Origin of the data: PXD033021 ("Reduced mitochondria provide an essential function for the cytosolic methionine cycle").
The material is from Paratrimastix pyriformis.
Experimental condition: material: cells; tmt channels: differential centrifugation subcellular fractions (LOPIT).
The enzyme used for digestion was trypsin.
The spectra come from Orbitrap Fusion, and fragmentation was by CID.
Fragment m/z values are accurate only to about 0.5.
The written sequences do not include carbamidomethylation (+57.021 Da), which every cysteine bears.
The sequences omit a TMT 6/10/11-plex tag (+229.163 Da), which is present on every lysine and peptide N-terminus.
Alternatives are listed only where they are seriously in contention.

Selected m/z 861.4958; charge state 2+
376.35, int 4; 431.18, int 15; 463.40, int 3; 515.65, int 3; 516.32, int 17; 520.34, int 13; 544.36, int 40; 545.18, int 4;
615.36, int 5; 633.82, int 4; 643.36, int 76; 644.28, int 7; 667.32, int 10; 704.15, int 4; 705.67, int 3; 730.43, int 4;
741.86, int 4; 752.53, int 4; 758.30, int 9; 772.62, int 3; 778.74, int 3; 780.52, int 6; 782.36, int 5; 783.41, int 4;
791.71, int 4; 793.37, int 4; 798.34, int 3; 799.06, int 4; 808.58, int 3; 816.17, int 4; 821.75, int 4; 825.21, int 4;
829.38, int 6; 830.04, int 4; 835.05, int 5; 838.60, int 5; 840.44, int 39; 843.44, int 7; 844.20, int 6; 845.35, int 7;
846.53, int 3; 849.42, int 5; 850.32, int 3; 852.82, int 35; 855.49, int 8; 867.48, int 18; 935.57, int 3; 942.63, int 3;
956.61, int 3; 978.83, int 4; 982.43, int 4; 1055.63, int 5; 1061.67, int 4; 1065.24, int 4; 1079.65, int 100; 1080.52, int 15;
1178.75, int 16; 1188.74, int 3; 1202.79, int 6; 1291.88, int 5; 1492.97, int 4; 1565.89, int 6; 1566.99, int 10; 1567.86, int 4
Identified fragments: 376.35 y1 +K, 463.40 y2 +S, 520.34 y3 +G, 667.32 y4 +F, 780.52 y5 +L, 867.48 y6 +S, 1079.65 y8 +PD, 1178.75 y9 +V, 1291.88 y10 +I, 431.18 b2 +SN, 544.36 b3 +I, 643.36 b4 +V, 855.49 b6 +PD, 942.63 b7 +S, 1055.63 b8 +L, 1202.79 b9 +F, 849.42 y6-18, 1061.67 y8-18, 516.32 a3, 615.36 a4, 852.82 precursor-18(2+), 545.18 b3+i, 644.28 b4+i, 850.32 y6-18+i, 1080.52 y8+i
Call: SNIVPDSLFGSK (99%)
Modified residues: only the fixed ones | Chemical formula: C72[13C]8H130N16[15N]2O23 | Calculated monoisotopic mass: 1720.9765 Da | Cleavages seen: 9 of 11 | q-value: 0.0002 | From protein: Narbonolide/10-deoxymethynolide synthase PikA1 (PAPYR_8948, A0ABQ8U9J5) | Position in protein: 11758-11769 | Order taken from the database: S1-N2, P5-D6